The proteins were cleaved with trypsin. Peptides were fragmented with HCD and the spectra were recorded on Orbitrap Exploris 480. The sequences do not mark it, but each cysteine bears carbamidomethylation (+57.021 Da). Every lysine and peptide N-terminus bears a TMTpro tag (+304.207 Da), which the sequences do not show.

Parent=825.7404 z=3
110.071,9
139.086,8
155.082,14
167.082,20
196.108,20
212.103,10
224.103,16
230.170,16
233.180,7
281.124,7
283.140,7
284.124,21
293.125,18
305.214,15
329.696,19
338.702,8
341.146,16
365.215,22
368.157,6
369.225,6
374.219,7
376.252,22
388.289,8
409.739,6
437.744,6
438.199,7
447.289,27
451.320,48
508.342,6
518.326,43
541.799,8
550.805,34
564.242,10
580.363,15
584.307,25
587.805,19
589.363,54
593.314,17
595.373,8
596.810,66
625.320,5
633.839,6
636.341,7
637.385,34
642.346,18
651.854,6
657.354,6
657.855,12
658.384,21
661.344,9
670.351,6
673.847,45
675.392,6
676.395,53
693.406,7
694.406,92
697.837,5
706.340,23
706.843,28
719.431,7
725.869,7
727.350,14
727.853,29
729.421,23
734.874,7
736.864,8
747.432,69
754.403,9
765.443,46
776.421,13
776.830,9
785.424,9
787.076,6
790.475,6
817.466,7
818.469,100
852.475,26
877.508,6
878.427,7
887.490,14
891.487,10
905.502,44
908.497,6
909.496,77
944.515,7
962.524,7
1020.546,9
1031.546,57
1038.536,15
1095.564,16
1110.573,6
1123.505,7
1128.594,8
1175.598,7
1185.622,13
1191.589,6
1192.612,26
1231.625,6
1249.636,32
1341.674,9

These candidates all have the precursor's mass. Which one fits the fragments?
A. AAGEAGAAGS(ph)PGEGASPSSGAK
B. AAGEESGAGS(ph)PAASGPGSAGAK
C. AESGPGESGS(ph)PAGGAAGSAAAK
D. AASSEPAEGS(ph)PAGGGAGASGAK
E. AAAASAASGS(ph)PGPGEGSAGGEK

Answer: E (AAAASAASGS(ph)PGPGEGSAGGEK). Number of matched b and y ions: 3 for A, 4 for B, 2 for C, 4 for D and 23 for E.

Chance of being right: 0.99
Peaks accounted for: 451.320 [y1]; 580.363 [y2]; 637.385 [y3]; 694.406 [y4]; 765.443 [y5]; 852.475 [y6]; 909.496 [y7]; 1038.536 [y8]; 1095.564 [y9]; 1192.612 [y10]; 596.810 [y10(2+)]; 1249.636 [y11]; 625.320 [y11(2+)]; 673.847 [y12(2+)]; 376.252 [b1]; 447.289 [b2]; 518.326 [b3]; 589.363 [b4]; 676.395 [b5]; 747.432 [b6]; 818.469 [b7]; 905.502 [b8]; 962.524 [b9]; 338.702 [y4-H2O(2+)]; 374.219 [y5-H2O(2+)]; 891.487 [y7-H2O]; 587.805 [y10-H2O(2+)]; 1231.625 [y11-H2O]; 736.864 [y14-H3PO4(2+)]; 658.384 [b5-H2O]; 729.421 [b6-H2O]; 887.490 [b8-H2O]; 944.515 [b9-H2O]; 1031.546 [b10-H3PO4]; 1128.594 [b11-H3PO4]; 1185.622 [b12-H3PO4]; 790.475 [a7]; 877.508 [a8]; 155.082 [PG internal]; 212.103 [GPG internal]; 284.124 [PGE internal]; 341.146 [GPGE internal]; 438.199 [PGPGE internal]; 305.214 [whole tag]